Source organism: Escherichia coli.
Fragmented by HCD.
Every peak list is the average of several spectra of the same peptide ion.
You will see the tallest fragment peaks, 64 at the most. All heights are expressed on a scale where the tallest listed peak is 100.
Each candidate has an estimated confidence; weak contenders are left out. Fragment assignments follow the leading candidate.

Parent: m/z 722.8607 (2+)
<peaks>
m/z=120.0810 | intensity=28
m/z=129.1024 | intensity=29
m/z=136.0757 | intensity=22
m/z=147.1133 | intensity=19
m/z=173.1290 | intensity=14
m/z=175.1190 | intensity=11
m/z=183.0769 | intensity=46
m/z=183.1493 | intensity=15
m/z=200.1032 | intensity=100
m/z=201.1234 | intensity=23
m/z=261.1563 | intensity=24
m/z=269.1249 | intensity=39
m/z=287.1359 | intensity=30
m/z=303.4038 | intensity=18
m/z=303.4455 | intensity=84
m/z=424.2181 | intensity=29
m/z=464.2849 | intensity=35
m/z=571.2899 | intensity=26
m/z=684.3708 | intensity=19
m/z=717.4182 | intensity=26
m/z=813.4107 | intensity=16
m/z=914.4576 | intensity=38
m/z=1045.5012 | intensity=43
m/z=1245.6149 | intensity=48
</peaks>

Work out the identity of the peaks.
{"y1 +K": 147.1133, "y2 +N": 261.1563, "y3 +Y": 424.2181, "y4 +F": 571.2899, "y5 +L": 684.3708, "y6 +E": 813.4107, "y7 +T": 914.4576, "y8 +M": 1045.5012, "y10 +SI": 1245.6149, "b2 +AQ": 200.1032, "b3 +S": 287.1359, "y1-H2O": 129.1024, "b2-NH3": 183.0769, "b3-H2O": 269.1249, "SI-CO internal": 173.1290, "SI internal": 201.1234, "immonium F": 120.0810, "immonium Y": 136.0757}

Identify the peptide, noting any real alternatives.
1. AQSIMTELFYNK (firm)

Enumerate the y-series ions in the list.
y1, y2, y3, y4, y5, y6, y7, y8 and y10.

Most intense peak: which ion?
The identity of the m/z 200.1032 peak is b2: the first 2 residues (AQ), charge 1+.